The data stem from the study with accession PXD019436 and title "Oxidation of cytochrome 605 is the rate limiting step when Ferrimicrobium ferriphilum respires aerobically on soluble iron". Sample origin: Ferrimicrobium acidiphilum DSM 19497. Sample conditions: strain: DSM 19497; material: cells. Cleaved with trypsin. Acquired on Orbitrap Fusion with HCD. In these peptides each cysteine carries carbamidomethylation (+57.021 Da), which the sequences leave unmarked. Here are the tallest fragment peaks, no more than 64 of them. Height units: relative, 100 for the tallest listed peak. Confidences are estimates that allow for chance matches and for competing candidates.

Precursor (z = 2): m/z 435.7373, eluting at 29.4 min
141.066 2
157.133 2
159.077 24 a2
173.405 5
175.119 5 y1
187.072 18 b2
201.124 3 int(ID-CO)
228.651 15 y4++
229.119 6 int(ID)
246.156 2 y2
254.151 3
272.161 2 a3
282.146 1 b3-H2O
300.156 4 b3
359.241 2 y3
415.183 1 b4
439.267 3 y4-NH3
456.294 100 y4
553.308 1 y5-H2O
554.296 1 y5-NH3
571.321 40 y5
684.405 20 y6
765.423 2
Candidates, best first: {"DAIDPLAR": "secure"}
Formula: C37H63N11O13
Theoretical neutral mass: 869.4607 Da
Bond coverage: 6 of 7
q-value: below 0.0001
Protein's organism: Ferrimicrobium acidiphilum
Neutral mass: 869.460 Da
Stretches of unproven order: D1-A2